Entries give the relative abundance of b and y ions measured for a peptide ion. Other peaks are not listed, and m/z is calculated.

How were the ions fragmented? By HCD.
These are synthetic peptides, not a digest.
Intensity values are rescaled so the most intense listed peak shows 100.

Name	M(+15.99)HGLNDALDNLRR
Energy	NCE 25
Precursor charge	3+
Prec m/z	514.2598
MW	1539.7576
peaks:
(279.68,13) "y4++", (285.10,20) "b2",
(429.25,20) "y7++", (600.33,7) "y10++",
(628.84,100) "y11++", (697.37,13) "y12++"
END

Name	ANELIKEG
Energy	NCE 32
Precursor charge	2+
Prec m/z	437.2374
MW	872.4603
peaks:
(186.09,56) "b2", (205.08,3) "y2",
(315.13,22) "b3", (333.18,100) "y3",
(428.21,6) "b4", (446.26,51) "y4",
(559.34,18) "y5", (688.39,16) "y6",
(802.43,4) "y7"
END

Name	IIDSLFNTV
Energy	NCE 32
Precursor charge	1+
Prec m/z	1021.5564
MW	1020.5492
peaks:
(219.13,10) "y2", (227.18,46) "b2",
(333.18,5) "y3", (342.20,33) "b3",
(429.23,100) "b4", (480.25,5) "y4",
(542.32,24) "b5", (593.33,4) "y5",
(689.39,12) "b6", (803.43,5) "b7",
(904.48,4) "b8"
END

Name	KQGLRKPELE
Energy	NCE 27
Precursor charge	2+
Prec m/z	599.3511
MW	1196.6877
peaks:
(148.06,6) "y1", (257.16,7) "b2",
(261.14,10) "y2", (404.76,2) "b7++",
(427.27,1) "b4", (469.28,31) "b8++",
(471.27,2) "y8++", (487.24,14) "y4",
(525.82,100) "b9++", (535.30,68) "y9++",
(583.37,7) "b5", (615.33,6) "y5",
(711.46,16) "b6", (771.44,4) "y6",
(884.52,2) "y7", (937.56,6) "b8",
(941.54,44) "y8", (1069.60,23) "y9"
END